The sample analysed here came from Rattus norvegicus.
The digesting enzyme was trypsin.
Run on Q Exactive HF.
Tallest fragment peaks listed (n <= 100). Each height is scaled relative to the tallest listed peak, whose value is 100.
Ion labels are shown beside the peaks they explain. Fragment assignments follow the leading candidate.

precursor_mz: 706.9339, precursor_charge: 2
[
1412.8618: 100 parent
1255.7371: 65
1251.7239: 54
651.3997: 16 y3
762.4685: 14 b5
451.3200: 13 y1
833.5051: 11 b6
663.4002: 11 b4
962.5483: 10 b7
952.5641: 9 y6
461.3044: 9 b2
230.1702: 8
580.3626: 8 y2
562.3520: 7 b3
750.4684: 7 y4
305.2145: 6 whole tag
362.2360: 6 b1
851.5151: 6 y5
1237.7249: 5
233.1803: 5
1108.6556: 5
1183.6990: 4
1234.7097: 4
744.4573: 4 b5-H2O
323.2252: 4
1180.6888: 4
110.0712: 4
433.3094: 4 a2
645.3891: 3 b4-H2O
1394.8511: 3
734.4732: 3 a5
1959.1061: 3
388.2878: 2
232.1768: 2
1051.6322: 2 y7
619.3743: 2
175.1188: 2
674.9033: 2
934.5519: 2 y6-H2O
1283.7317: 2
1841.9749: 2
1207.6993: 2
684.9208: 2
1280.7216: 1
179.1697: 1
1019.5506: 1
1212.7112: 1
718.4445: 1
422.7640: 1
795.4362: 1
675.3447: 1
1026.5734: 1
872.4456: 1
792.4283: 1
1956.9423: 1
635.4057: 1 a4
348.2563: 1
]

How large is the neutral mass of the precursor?
1411.853 Da, from (m/z − 1.00728) × 2.

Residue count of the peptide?
It contains 8 residues.

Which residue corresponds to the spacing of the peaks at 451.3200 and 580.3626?
It works out to 129.0426, which fits glutamate (E) (residue mass 129.0426).

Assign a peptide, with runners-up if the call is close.
(+304.21)-GVTTVAEK(+304.21) - high, 99%

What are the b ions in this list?
b1, b2, b3, b4, b5, b6 and b7.